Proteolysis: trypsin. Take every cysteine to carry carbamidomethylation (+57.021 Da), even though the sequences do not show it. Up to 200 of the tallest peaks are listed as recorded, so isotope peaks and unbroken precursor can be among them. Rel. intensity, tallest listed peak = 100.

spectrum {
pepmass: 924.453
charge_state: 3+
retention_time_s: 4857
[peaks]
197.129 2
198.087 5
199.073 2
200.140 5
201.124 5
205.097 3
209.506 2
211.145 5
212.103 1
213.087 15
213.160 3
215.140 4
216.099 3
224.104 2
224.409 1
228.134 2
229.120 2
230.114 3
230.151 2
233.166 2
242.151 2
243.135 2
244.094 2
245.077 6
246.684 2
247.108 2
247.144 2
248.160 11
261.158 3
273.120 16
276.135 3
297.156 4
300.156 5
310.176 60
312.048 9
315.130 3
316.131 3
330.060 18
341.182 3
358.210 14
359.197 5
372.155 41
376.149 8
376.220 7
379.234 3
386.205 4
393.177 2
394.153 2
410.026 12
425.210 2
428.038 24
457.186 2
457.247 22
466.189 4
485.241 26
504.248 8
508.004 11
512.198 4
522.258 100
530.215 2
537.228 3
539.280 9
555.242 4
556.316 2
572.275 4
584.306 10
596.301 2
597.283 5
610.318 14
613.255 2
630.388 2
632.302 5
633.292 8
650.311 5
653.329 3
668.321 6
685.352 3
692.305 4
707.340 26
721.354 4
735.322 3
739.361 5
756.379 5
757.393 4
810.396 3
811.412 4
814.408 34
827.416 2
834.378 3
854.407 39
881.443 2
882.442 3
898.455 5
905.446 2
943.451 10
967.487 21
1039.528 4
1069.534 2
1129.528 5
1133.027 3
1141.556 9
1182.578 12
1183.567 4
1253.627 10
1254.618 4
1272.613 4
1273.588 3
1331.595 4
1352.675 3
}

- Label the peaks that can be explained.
  198.09 int AGS-H2O; 200.14 int NI-CO; 205.10 int FG; 213.09 int PD; 215.14 int EI-CO; 216.10 int AGS; 228.13 int NI; 233.17 int IF-CO; 243.14 int EI; 244.09 int GAD; 247.14 int FV; 261.16 int IF; 273.12 b3; 300.16 int IGE; 310.18 y2; 315.13 int AGAD; 358.21 a4; 376.15 int PDY; 386.21 b4; 425.21 y3; 504.25 y4-H2O; 522.26 y4; 555.24 b6-NH3; 572.28 b6; 632.30 y5-H2O; 633.29 y5-NH3; 650.31 y5; 668.32 b7-NH3; 685.35 b7; 707.34 y6; 739.36 b8-NH3; 756.38 b8; 810.40 b9-NH3; 827.42 b9; 854.41 y7; 881.44 b10-NH3; 898.46 b10; 967.49 y8; 1141.56 b13; 1182.58 y11; 1253.63 y12; 1272.61 b14; 1352.68 y13

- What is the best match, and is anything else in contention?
  ASNIGEIAAAGADMFVAGSAIFGQPDYK, 99%